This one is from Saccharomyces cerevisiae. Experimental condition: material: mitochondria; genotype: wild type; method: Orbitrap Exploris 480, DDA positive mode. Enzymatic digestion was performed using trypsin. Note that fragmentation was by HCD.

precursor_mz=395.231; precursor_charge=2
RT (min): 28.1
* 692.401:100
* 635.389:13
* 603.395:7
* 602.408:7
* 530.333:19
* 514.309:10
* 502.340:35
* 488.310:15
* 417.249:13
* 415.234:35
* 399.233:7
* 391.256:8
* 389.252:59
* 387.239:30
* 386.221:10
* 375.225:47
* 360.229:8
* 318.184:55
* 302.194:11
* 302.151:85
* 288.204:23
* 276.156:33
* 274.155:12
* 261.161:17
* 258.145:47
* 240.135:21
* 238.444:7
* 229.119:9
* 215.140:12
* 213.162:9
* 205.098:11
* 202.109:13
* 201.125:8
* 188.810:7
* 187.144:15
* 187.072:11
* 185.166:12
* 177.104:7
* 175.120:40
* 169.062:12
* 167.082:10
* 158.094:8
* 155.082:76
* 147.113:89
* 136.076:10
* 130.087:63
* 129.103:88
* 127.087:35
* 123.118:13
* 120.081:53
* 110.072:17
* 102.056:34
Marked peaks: 147.113 [y1] | 276.156 [y2] | 375.225 [y3] | 488.310 [y4] | 692.401 [y6] | 155.082 [b2] | 302.151 [b3] | 415.234 [b4] | 514.309 [b5] | 129.103 [y1-H2O] | 130.087 [y1-NH3] | 258.145 [y2-H2O] | 127.087 [a2] | 274.155 [a3] | 387.239 [a4] | 386.221 [precursor-H2O^2] | 177.104 [internal GF-CO] | 185.166 [internal IV-CO] | 201.125 [internal VE-CO] | 205.098 [internal GF] | 213.162 [internal IV] | 229.119 [internal VE] | 261.161 [internal FI] | 318.184 [internal GFI] | 360.229 [internal FIV] | 417.249 [internal GFIV] | 102.056 [imm(E)] | 120.081 [imm(F)]
Proposed sequence: PGFIVEK - 99%
Modifications: none
Calculated mass: 788.4432 Da
Cleavages seen: 6 of 6
From protein: Large ribosomal subunit protein uL30m (MRPL33, P20084)
Measured neutral mass: 788.447 Da
Residues the ladder does not order: none